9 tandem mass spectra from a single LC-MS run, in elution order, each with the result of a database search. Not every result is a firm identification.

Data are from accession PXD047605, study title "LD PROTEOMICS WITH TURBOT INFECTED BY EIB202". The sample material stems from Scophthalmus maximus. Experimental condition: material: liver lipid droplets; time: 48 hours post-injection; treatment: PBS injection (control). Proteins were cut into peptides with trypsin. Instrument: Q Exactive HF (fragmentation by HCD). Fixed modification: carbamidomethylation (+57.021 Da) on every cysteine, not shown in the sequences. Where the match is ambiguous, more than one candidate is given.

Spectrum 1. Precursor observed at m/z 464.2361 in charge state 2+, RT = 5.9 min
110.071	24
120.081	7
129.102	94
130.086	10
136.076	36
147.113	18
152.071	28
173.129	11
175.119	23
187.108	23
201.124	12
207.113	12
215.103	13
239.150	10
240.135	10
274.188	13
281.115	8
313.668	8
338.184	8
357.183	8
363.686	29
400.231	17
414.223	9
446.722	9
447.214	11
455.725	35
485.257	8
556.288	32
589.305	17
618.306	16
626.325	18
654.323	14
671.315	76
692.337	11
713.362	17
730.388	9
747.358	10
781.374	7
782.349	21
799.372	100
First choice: KQDAFYR
ID confidence: 0.99
Lower-ranked matches: nothing close
Cleavages seen: 5 of 6; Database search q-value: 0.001
Peak annotations:
- 120.081: Imm-F
- 136.076: Imm-Y
- 175.119: y_1
- 239.150: b_2-H2O
- 240.135: b_2-NH3
- 338.184: y_2
- 455.725: precursor-NH3(2+)
- 556.288: y_4
- 671.315: y_5
- 782.349: y_6-NH3
- 799.372: y_6

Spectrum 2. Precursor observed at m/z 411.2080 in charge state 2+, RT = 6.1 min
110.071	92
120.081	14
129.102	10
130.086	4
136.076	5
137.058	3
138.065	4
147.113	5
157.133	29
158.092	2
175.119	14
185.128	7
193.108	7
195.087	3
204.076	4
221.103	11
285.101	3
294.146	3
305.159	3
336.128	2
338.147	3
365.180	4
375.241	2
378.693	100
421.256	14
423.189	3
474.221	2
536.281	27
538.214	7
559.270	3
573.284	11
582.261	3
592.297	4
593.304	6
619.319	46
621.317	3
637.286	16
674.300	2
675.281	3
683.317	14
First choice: AIVDEM(+15.99)K
ID confidence: 0.90
Lower-ranked matches: nothing close
Cleavages seen: 5 of 6; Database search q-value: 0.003
Peak annotations:
- 129.102: y_1-H2O
- 130.086: y_1-NH3
- 147.113: y_1
- 157.133: a_2
- 185.128: b_2
- 294.146: y_2
- 423.189: y_3
- 474.221: y_4-CH4SO
- 538.214: y_4
- 573.284: y_5-CH4SO
- 637.286: y_5

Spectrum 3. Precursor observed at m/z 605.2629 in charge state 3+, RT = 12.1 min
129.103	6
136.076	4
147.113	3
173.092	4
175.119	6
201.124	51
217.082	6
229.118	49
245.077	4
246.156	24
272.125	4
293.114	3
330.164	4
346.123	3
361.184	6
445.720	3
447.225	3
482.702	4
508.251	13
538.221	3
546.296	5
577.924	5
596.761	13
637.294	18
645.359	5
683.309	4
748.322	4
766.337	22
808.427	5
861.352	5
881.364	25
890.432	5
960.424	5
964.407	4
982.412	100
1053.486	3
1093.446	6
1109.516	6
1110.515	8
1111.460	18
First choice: EATM(+15.99)YEIVDSNHTCK
ID confidence: 0.90
Lower-ranked matches: nothing close
Cleavages seen: 4 of 14; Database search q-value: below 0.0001
Peak annotations:
- 129.103: y_1-H2O
- 136.076: Imm-Y
- 147.113: y_1
- 173.092: a_2
- 683.309: y_11(2+)
- 748.322: y_12-NH3(2+)
- 861.352: y_7
- 960.424: y_8

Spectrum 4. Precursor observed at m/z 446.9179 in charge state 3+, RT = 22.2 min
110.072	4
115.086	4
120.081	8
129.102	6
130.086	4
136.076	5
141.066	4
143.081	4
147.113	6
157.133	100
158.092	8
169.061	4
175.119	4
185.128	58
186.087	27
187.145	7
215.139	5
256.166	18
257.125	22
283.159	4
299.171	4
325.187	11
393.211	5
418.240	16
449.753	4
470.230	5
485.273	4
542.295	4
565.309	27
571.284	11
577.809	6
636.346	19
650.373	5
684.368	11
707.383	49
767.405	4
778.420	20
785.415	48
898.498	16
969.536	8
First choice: ALANAITLTHADK
ID confidence: 0.99
Lower-ranked matches: nothing close
Cleavages seen: 8 of 12; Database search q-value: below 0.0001
Peak annotations:
- 110.072: Imm-H
- 129.102: y_1-H2O
- 130.086: y_1-NH3
- 147.113: y_1
- 157.133: a_2
- 158.092: internal-AN-CO
- 185.128: b_2
- 186.087: internal-AN
- 187.145: internal-IT-CO
- 215.139: internal-IT
- 256.166: b_3
- 257.125: internal-ANA
- 299.171: internal-LAN
- 393.211: y_7(2+)
- 449.753: y_8(2+)
- 485.273: y_9(2+)
- 542.295: y_10(2+)
- 571.284: y_5
- 577.809: y_11(2+)
- 684.368: y_6
- 767.405: y_7-H2O
- 785.415: y_7
- 898.498: y_8
- 969.536: y_9
Apparently also in the isolation window: LAAAFGVSR/2 at m/z 446.25, with y_1 175.119, y_4 418.240, y_5 565.309, y_6 636.346, y_7 707.383, y_8 778.420

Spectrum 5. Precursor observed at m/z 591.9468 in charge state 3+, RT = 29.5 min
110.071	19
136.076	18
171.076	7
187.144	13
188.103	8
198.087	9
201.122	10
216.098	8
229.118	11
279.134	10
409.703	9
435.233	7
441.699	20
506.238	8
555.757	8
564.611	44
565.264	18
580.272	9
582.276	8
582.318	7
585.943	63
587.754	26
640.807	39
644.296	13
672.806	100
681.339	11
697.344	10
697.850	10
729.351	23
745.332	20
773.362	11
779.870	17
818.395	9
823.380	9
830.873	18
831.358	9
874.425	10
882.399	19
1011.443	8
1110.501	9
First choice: IDSTWHLEQVGDAM(+15.99)R
ID confidence: 0.60
Lower-ranked matches: nothing close
Peak annotations:
- 110.071: Imm-H
- 201.122: a_2
- 229.118: b_2
- 555.757: b_9(2+)
- 585.943: precursor-H2O(3+)
- 773.362: y_13(2+)
- 830.873: y_14(2+)
- 1110.501: b_9

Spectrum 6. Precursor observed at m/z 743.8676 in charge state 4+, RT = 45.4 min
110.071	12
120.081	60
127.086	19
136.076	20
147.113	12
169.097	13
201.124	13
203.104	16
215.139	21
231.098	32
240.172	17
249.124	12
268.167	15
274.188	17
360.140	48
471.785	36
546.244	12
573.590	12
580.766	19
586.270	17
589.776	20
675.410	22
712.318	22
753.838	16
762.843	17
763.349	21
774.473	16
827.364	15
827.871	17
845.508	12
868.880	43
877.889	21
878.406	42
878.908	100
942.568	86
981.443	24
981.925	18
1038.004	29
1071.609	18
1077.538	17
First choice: HIEGTHDSSITMNTETFEPAVSVATVAK
ID confidence: 0.90
Lower-ranked matches: nothing close
Cleavages seen: 11 of 27; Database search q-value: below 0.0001
Peak annotations:
- 110.071: Imm-H
- 120.081: Imm-F
- 147.113: y_1
- 169.097: internal-PA
- 201.124: y_2-NH3
- 203.104: internal-TE-CO
- 215.139: internal-IT
- 231.098: internal-TE
- 249.124: internal-TF
- 268.167: internal-PAV
- 471.785: y_10(2+)
- 580.766: b_11-H2O(2+)
- 589.776: b_11(2+)
- 675.410: y_7
- 712.318: b_13(2+)
- 753.838: b_14-H2O(2+)
- 762.843: b_14(2+)
- 763.349: b_14(2+) 13C
- 774.473: y_8
- 827.364: b_15(2+)
- 827.871: b_15(2+) 13C
- 845.508: y_9
- 868.880: b_16-H2O(2+)
- 877.889: b_16(2+)
- 942.568: y_10
- 1071.609: y_11

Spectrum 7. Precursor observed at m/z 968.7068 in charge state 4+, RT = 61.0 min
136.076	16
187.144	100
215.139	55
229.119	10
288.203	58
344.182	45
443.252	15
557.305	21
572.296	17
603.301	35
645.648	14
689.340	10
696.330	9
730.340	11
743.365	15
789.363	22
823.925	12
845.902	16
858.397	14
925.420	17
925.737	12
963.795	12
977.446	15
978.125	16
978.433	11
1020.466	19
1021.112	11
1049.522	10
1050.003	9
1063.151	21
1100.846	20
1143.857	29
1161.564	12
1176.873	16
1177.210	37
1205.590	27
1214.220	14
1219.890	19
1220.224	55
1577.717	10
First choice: TLEVEIEQGVRDEM(+15.99)EYPFIGEGEPHIDGEPGDLR
ID confidence: 0.90
Lower-ranked matches: nothing close
Cleavages seen: 16 of 33; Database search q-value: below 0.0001
Peak annotations:
- 136.076: Imm-Y
- 187.144: a_2
- 215.139: b_2
- 229.119: internal-EV
- 288.203: y_2
- 344.182: b_3
- 443.252: b_4
- 557.305: y_5
- 572.296: b_5
- 603.301: y_11(2+)
- 645.648: y_18(3+)
- 696.330: y_13(2+)
- 743.365: y_7
- 789.363: y_15(2+)
- 845.902: y_16(2+)
- 858.397: y_8
- 925.420: y_24(3+)
- 977.446: y_26(3+)
- 1063.151: y_28(3+)
- 1100.846: y_29(3+)
- 1143.857: y_30(3+)
- 1176.873: y_31(3+)
- 1177.210: y_31(3+) 13C
- 1205.590: y_11
- 1219.890: y_32(3+)
- 1220.224: y_32(3+) 13C
- 1577.717: y_15

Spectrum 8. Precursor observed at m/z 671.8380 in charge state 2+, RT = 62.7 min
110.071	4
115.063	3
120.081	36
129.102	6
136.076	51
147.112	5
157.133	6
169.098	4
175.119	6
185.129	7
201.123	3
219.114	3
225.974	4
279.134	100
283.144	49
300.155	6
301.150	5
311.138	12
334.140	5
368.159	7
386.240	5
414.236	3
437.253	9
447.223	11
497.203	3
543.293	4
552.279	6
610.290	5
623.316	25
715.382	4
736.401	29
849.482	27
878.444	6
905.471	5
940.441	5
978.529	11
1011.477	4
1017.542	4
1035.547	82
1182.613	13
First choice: LAFAGFCGLMAGK
ID confidence: 0.75
Lower-ranked matches: nothing close
Peak annotations:
- 120.081: Imm-F
- 129.102: y_1-H2O
- 147.112: y_1
- 157.133: a_2
- 185.129: b_2
- 940.441: y_9
- 1011.477: y_10

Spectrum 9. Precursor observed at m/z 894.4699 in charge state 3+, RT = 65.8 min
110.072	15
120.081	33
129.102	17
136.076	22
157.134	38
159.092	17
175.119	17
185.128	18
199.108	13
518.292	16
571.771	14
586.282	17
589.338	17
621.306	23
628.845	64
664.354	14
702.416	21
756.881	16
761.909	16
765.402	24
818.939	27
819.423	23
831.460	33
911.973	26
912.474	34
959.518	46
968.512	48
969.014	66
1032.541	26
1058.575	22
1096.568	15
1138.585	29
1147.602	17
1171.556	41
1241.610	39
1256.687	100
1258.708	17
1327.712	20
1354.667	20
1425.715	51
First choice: ALGGGNYTGHVDVLAPTVQELATLER
ID confidence: 0.90
Lower-ranked matches: nothing close
Cleavages seen: 12 of 25; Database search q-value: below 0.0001
Peak annotations:
- 110.072: Imm-H
- 136.076: Imm-Y
- 157.134: a_2
- 175.119: y_1
- 185.128: b_2
- 199.108: internal-PT
- 518.292: y_4
- 571.771: b_12(2+)
- 589.338: y_5
- 621.306: b_13(2+)
- 628.845: y_11(2+)
- 664.354: y_12(2+)
- 702.416: y_6
- 818.939: y_15-H2O(2+)
- 831.460: y_7
- 959.518: y_8
- 1058.575: y_9
- 1241.610: b_13
- 1256.687: y_11
- 1327.712: y_12
- 1354.667: b_14
- 1425.715: b_15